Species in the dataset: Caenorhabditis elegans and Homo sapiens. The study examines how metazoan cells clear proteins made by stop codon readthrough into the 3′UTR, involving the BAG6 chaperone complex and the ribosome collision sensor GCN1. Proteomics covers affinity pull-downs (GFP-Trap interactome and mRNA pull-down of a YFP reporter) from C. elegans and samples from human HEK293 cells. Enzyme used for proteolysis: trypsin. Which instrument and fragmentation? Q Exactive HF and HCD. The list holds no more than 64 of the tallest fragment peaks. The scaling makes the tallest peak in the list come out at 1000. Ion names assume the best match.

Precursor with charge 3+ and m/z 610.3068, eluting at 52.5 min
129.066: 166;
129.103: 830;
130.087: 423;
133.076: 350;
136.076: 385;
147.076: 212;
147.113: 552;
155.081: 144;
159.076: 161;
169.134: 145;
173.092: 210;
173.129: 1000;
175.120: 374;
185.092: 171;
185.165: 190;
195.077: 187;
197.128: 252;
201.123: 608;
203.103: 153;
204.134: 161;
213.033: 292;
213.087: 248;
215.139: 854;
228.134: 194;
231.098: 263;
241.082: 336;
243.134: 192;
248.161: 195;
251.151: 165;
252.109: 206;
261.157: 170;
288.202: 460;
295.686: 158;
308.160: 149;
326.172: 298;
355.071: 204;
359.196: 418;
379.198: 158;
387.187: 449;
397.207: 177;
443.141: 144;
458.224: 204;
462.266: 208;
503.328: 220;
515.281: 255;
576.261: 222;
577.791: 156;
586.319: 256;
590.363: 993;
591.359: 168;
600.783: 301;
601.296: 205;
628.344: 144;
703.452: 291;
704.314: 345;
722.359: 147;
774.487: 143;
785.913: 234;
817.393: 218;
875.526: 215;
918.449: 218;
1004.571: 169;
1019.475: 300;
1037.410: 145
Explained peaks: 147.11 (y1 +K), 503.33 (y4 +SLR), 590.36 (y5 +S), 295.69 (y5^2), 703.45 (y6 +I), 774.49 (y7 +A), 875.53 (y8 +T), 1004.57 (y9 +E), 628.34 (y11^2 +NH), 785.91 (y14^2 +DSL), 129.10 (y1-H2O), 130.09 (y1-NH3), 241.08 (b2-H2O), 443.14 (b4-H2O), 1037.41 (b9-H2O), 231.10 (a2), 359.20 (internal AISS)
Peptide matches: {"EEDSLNHETAISSLRK": "99%"}
Elemental formula: C75H125N23O30
Share of listed intensity explained: 31%
Bonds covered: 9 of 15
Species: Caenorhabditis elegans
Precursor neutral mass: 1827.899 Da